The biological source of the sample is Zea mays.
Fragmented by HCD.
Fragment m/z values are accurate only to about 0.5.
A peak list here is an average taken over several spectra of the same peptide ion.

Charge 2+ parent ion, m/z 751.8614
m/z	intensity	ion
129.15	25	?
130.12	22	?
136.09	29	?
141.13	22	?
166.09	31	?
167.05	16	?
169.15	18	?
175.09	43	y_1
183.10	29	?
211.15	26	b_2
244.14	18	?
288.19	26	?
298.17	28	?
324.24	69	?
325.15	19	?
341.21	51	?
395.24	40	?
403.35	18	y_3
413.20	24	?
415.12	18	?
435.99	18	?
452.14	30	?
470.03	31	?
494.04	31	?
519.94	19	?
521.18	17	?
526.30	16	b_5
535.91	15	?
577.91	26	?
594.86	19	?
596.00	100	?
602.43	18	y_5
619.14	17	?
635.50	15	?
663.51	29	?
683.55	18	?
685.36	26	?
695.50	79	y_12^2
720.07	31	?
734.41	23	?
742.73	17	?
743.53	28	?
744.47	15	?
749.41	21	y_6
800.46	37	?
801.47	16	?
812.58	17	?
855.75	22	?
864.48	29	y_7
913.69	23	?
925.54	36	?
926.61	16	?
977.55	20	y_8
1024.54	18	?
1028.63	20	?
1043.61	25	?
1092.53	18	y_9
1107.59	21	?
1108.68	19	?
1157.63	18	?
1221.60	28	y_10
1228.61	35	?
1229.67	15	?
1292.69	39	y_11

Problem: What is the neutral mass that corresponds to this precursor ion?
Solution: The m/z less the proton mass (1.00728), all multiplied by 2, is 1501.708 Da.

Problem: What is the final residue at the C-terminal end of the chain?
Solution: R, that is, arginine.

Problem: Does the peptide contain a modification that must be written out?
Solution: Yes. Modification list: oxidation on M8.

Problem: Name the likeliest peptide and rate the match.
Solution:
1) LPAEDLDM[Oxidation]AQVER | secure

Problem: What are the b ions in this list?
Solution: b2 and b5.

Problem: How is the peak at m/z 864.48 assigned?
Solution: The ion at m/z 864.48 is y_7, corresponding to the last 7 residues (DMAQVER), charge 1+.

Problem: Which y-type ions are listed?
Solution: y1, y3, y5, y6, y7, y8, y9, y10, y11 and y12.